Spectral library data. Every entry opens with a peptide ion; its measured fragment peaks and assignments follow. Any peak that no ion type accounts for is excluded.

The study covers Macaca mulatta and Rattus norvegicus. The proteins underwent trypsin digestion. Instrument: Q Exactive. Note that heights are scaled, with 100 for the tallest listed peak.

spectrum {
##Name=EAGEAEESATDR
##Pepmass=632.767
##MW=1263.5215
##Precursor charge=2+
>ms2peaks
102.055 48 = a1;
112.087 25 = imm(R-NH3);
159.076 8 = int SA;
173.091 33 = a2;
175.119 91 = y1;
183.076 36 = b2-H2O;
187.071 86 = int GE;
201.086 39 = b2;
258.108 59 = b3;
290.143 8 = y2;
369.138 25 = b4-H2O;
391.191 8 = y3;
440.179 8 = b5-H2O;
462.229 14 = y4;
549.261 57 = y5;
678.305 74 = y6;
789.335 9 = y7-H2O;
807.348 70 = y7;
878.384 100 = y8;
1064.441 56 = y10
}
Probability correct: 99%